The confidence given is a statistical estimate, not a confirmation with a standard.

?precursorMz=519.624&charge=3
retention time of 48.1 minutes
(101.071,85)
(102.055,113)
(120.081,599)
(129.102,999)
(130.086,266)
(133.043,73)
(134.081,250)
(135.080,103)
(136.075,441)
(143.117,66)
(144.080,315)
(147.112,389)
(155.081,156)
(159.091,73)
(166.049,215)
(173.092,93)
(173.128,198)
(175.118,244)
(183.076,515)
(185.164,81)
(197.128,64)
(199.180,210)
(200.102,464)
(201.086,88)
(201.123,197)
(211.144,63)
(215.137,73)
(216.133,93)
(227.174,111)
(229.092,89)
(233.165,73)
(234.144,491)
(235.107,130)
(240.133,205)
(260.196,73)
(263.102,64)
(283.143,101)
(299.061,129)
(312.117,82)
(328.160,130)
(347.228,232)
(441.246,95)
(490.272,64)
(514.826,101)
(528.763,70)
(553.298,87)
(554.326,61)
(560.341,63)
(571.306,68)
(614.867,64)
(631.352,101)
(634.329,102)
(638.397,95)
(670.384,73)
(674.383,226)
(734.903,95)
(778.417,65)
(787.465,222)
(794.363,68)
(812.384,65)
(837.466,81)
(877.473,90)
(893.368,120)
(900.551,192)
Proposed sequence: AQEAEKLLNNVISK (99%)
Formula: C67H117N19O23
Calculated mass: 1555.8570 Da
Explained intensity: 47%
From protein: BPI fold-containing family A member 2 (BPIFA2, Q96DR5)
Location: 78-91
Residues whose order the peaks leave open: A1-Q2, A4-E5, N10-V11
Peak annotations:
- imm(Q), 101.071
- imm(E), 102.055
- y1-H2O, 129.102
- y1-NH3, 130.086
- y1, 147.112
- b2-NH3, 183.076
- b2, 200.102
- y4-NH3++, 215.137
- y2-H2O, 216.133
- y2, 234.144
- b3-NH3, 312.117
- int(NNV), 328.160
- y3, 347.228
- int(LNNV), 441.246
- y9++, 514.826
- y5, 560.341
- y11++, 614.867
- y12-H2O++, 670.384
- y6, 674.383
- y13-NH3++, 734.903
- y7, 787.465
- y8, 900.551

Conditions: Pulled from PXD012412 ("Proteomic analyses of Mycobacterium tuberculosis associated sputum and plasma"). Organisms in this study: Mycobacterium tuberculosis and Homo sapiens. The sample: extract: FASP tryptic digest. Proteins were cut into peptides with trypsin. Spectra were acquired by HCD fragmentation; the instrument was Q Exactive.